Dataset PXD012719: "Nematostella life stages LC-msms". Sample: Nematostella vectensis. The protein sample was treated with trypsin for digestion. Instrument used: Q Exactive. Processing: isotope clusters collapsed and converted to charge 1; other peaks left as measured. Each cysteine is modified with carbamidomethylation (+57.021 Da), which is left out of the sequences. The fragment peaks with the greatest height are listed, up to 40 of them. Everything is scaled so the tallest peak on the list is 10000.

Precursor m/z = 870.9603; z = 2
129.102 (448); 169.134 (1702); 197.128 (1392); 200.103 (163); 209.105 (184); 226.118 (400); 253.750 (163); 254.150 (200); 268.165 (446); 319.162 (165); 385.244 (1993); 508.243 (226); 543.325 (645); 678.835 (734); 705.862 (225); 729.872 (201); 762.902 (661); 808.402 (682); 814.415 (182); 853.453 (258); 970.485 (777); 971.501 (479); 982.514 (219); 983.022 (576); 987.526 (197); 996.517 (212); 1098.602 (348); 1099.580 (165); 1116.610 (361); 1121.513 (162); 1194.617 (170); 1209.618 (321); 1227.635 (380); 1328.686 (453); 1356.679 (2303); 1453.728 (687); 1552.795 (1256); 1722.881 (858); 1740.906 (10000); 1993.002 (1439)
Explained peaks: 385.244: y4, 543.325: b5, 970.485: b9, 1098.602: b10 +K, 1227.635: b11 +E, 1356.679: b12 +E, 678.835: b12(2+), 1453.728: b13 +P, 1552.795: b14 +V, 268.165: b3-H2O, 1209.618: b11-H2O, 1328.686: a12, 1740.906: prec, 254.150: int PVG
ID: ATITRPNTDKEEPVGL
Est. probability: 0.90
Modifications: none; Molecular formula: C74H125N21O27; Error: +0.4 ppm; Matched intensity: 63%; Backbone bonds with an ion: 7 of 15; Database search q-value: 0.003; Neutral mass: 1739.906 Da; Peptide ends: one end was not made by the enzyme